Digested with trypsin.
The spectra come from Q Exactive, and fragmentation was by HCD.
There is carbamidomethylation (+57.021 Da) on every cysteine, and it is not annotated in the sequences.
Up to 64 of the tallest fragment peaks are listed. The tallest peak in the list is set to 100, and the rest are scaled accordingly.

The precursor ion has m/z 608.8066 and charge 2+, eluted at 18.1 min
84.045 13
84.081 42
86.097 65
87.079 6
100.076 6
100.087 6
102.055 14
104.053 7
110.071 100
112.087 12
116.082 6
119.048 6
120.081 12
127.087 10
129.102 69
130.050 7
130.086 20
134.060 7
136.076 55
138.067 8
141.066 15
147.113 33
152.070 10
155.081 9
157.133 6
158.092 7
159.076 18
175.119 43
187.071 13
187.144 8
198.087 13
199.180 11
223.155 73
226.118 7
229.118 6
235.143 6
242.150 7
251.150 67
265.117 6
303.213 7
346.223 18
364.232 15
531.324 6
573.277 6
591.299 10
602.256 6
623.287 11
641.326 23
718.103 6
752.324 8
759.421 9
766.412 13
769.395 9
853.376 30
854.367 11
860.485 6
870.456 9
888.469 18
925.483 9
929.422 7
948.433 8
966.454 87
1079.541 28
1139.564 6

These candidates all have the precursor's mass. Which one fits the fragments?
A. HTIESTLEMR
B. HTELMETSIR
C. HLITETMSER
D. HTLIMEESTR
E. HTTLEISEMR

HLITETMSER (C).

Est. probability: 0.99
Fragment assignments: 175.119 y1, 623.287 y5, 752.324 y6, 853.376 y7, 966.454 y8, 1079.541 y9, 251.150 b2, 364.232 b3, 158.092 y1-NH3, 346.223 b3-H2O, 223.155 a2, 84.045 imm. E-H2O, 86.097 imm. L/I, 102.055 imm. E, 104.053 imm. M, 110.071 imm. H, 112.087 imm. R-NH3